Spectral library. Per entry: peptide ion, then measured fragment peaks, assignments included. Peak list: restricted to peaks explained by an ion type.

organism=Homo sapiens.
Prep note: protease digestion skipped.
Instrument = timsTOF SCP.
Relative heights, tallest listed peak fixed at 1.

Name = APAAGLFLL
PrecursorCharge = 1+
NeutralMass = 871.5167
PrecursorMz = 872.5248
MZ | int | label
240.1340 | 0.07 | b3
242.1510 | 0.03 | int. AGL
261.1630 | 0.05 | int. LF
297.1570 | 0.07 | int. PAAG
311.1730 | 0.11 | b4
313.1900 | 0.05 | int. AAGL
318.1840 | 0.15 | int. GLF
350.1850 | 0.02 | b5-H2O
368.1930 | 0.25 | b5
374.2460 | 0.04 | y3-H2O
389.2200 | 0.12 | int. AGLF
392.2590 | 0.06 | y3
410.2410 | 0.35 | int. PAAGL
431.2660 | 0.13 | int. GLFL
453.2840 | 0.54 | a6
481.2760 | 0.92 | b6
505.3400 | 0.05 | y4
557.3080 | 0.50 | int. PAAGLF
562.3620 | 0.04 | y5
600.3520 | 0.47 | a7
628.3460 | 1.00 | b7
633.4000 | 0.10 | y6
713.4360 | 0.21 | a8
723.4250 | 0.05 | b8-H2O
741.4320 | 0.59 | b8
801.4920 | 0.12 | y8
854.5080 | 0.09 | precursor-H2O
Reliability: confident

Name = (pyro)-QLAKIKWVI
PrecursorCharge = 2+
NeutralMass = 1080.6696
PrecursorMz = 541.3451
MZ | int | label
527.3360 | 0.02 | y4-H2O
537.3420 | 0.03 | b5
545.3460 | 0.02 | y4
658.4310 | 0.02 | y5
665.4390 | 0.03 | b6
833.5090 | 0.01 | b7-H2O
851.5190 | 0.04 | b7
922.5820 | 0.11 | a8
950.5940 | 0.10 | b8
1081.6820 | 1.00 | precursor
Reliability: confident